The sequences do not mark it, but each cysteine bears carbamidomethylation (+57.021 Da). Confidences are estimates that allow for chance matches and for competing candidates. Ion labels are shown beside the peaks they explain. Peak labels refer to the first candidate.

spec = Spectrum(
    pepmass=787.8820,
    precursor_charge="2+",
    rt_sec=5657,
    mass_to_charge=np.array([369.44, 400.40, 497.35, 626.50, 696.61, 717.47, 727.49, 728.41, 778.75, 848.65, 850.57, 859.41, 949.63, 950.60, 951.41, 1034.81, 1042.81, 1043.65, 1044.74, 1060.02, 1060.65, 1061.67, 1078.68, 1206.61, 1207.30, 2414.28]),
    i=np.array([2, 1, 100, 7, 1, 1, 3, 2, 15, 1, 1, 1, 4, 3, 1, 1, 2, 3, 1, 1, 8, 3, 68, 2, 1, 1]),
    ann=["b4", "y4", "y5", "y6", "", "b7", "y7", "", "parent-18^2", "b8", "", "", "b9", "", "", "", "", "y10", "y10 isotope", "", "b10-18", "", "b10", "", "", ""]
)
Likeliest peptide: AALIYGQMTEPPGAR
P(correct): 99%
Molecular formula: C69H111N19O21S
Calculated mass: 1573.7923 Da
Mass error: -27.2 ppm
Explained intensity: 91%
Bonds covered: 7 of 14
Taxon: Desulfonema limicola
Stretches of unproven order: A1-I4, G6-Q7, P12-R15

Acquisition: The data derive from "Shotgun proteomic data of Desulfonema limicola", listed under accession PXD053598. Organism of origin: Desulfonema limicola str. Jadebusen. Conditions of this sample: strain: Jadebusen; material: cells; extract: whole-cell urea/thiourea lysate, tryptic in-solution digest (shotgun). The proteins were cleaved with trypsin. Tandem mass spectra were obtained on Bruker Daltonics amaZon series. Fragment m/z values are accurate only to about 0.5.